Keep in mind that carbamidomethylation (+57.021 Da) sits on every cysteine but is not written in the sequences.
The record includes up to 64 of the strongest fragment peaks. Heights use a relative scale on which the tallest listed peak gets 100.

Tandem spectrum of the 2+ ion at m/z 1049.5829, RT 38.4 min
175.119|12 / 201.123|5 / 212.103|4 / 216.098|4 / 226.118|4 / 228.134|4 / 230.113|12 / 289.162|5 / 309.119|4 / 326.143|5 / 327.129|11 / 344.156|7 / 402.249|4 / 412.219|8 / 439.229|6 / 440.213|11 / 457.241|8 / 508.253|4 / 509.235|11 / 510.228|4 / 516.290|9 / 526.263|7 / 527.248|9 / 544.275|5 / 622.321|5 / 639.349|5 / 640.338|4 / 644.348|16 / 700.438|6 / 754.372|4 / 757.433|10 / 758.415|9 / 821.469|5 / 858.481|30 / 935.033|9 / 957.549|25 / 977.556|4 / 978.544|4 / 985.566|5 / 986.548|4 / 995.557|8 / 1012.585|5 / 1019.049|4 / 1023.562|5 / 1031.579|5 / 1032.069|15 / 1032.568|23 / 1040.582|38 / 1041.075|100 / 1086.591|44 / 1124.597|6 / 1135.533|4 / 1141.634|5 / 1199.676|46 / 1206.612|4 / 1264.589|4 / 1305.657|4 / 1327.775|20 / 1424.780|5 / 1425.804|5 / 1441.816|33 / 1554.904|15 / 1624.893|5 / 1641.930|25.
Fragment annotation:
175.12  y1+
201.12  int. LS
212.10  b2-H2O+
216.10  int. TN
228.13  int. NL
230.11  b2+
289.16  y2+
326.14  b3-H2O+
327.13  b3-NH3+
344.16  b3+
402.25  y3+
439.23  b4-H2O+
440.21  b4-NH3+
457.24  b4+
516.29  y4+
526.26  b5-H2O+
527.25  b5-NH3+
544.28  b5+
639.35  b6-H2O+
640.34  b6-NH3+
644.35  y5+
754.37  b7-NH3+
757.43  y6+
821.47  y14++
858.48  y7+
935.03  y16++
957.55  y8+
985.57  y17++
995.56  b9-NH3+
1012.59  b9+
1040.58  parent-H2O++
1041.08  parent-NH3++
1086.59  y9+
1124.60  b10-NH3+
1199.68  y10+
1327.78  y11+
1424.78  y12-NH3+
1441.82  y12+
1554.90  y13+
1624.89  y14-NH3+
1641.93  y14+
Peptide: QTNLSLNKLEVTIQNLNR [99%]
Theoretical neutral mass: 2097.1542 Da
Bond coverage: 17 of 17
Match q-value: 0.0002
Source protein: Uncharacterized protein (pdam_00001018, A0A3M6T619)
Location: 1183-1200
Order not fixed by the main ion series: none

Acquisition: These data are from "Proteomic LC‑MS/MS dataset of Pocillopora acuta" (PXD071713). The sample was sourced from Pocillopora acuta. The study asks which coral proteins change at the onset of metamorphosis, from swimming planula to the metamorphosis-committed settler (stage 4). Pools of larvae from distinct brooding Pocillopora acuta parent colonies were sampled at both stages to consider maternal carry-over effects. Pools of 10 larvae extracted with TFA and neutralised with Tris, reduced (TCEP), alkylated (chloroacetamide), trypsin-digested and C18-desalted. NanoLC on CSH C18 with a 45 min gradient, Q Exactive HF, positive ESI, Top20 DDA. The sample: material: whole larvae (pool of 10); time: planula larva. Digest: trypsin. Spectra from Q Exactive HF, fragmentation method HCD.